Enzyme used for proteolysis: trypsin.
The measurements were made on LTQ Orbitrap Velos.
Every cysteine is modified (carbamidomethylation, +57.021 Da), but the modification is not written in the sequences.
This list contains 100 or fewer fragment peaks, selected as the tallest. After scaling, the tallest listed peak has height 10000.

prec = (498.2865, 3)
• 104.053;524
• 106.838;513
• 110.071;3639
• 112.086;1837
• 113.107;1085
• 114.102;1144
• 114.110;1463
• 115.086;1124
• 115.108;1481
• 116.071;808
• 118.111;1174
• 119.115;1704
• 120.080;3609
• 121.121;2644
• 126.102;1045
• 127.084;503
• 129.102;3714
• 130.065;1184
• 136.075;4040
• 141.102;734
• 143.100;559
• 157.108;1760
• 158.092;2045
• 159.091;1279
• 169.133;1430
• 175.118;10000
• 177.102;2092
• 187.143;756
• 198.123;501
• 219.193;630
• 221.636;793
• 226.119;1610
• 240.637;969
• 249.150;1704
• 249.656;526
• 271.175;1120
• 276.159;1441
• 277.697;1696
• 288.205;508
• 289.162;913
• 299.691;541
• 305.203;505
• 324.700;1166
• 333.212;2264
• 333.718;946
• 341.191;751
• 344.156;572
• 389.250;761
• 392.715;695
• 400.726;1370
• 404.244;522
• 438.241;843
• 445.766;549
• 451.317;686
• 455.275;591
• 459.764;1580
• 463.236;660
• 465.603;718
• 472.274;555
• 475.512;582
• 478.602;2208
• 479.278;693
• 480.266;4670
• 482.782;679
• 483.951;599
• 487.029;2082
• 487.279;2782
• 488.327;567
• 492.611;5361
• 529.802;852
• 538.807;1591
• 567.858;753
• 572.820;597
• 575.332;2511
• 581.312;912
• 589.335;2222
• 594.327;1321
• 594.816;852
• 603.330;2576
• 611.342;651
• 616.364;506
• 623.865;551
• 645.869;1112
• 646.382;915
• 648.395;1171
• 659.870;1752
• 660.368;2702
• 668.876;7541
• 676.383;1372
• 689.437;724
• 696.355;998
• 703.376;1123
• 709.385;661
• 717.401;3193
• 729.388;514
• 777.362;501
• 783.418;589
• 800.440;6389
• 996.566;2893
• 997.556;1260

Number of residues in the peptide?
It contains 12 residues.

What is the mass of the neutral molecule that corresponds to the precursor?
1491.838 Da, obtained as 3 × (m/z − 1.00728).

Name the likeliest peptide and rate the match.
RPSRPVPQWTLR (0.99)

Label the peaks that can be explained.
[(175.118, "y1"), (288.205, "y2"), (389.250, "y3"), (575.332, "y4"), (703.376, "y5"), (800.440, "y6"), (400.726, "y6++"), (996.566, "y8"), (668.876, "y11++"), (341.191, "b3"), (249.150, "b4++"), (459.764, "b8++"), (603.330, "b10++"), (659.870, "b11++"), (157.108, "y1-H2O"), (158.092, "y1-NH3"), (271.175, "y2-NH3"), (783.418, "y6-NH3"), (611.342, "y10-H2O++"), (660.368, "y11-NH3++"), (479.278, "b4-H2O"), (480.266, "b4-NH3"), (240.637, "b4-NH3++"), (289.162, "b5-NH3++"), (676.383, "b6-NH3"), (594.327, "b10-H2O++"), (594.816, "b10-NH3++"), (492.611, "parent-NH3+++"), (198.123, "PQ-CO internal"), (226.119, "PQ internal"), (112.086, "imm R-NH3"), (159.091, "imm W")]

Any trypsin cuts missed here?
Zero.